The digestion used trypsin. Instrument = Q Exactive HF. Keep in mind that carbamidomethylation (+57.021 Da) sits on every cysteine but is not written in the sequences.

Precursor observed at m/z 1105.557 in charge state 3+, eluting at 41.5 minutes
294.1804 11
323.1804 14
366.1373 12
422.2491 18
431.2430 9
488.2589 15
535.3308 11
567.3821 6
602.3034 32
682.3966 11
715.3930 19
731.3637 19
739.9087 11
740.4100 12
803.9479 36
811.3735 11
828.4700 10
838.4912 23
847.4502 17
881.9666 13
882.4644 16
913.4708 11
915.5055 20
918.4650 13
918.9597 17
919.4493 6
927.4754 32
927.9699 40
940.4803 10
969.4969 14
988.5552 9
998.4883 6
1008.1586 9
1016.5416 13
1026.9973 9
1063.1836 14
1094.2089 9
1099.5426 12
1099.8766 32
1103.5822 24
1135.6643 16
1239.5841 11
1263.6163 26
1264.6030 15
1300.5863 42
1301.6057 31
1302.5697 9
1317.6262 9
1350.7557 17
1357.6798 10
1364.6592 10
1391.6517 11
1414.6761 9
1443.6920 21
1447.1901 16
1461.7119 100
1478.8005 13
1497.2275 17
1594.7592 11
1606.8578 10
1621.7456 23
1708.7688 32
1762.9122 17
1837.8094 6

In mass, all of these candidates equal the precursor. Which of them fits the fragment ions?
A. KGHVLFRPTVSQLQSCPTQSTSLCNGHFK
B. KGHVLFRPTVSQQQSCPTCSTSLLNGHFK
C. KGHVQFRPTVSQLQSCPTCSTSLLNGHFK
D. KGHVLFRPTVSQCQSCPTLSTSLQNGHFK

Option: B; peptide: KGHVLFRPTVSQQQSCPTCSTSLLNGHFK. Matched b and y ions: 12 for A, 30 for B, 25 for C and 12 for D.

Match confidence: secure
Ions assigned: y2 +FK (294.1804), y3 +H (431.2430), y4 +G (488.2589), y5 +N (602.3034), y6 +L (715.3930), y7 +L (828.4700), y8 +S (915.5055), y9 +T (1016.5416), y10 +S (1103.5822), y11 +C (1263.6163), y12 +T (1364.6592), y13 +P (1461.7119), y13²⁺ (731.3637), y14 +C (1621.7456), y14²⁺ (811.3735), y15 +S (1708.7688), y25²⁺ (1447.1901), b3 +KGH (323.1804), b4 +V (422.2491), b5 +L (535.3308), b6 +F (682.3966), b7 +R (838.4912), b10 +PTV (1135.6643), b12 +SQ (1350.7557), b13 +Q (1478.8005), b13²⁺ (739.9087), b14 +Q (1606.8578), b14²⁺ (803.9479), b15²⁺ +S (847.4502), b16²⁺ +C (927.4754), y13-H2O (1443.6920), b16-H2O²⁺ (918.4650), b16-NH3²⁺ (918.9597), precursor-H2O³⁺ (1099.5426), precursor-NH3³⁺ (1099.8766), b13²⁺+i (740.4100), b16²⁺+i (927.9699)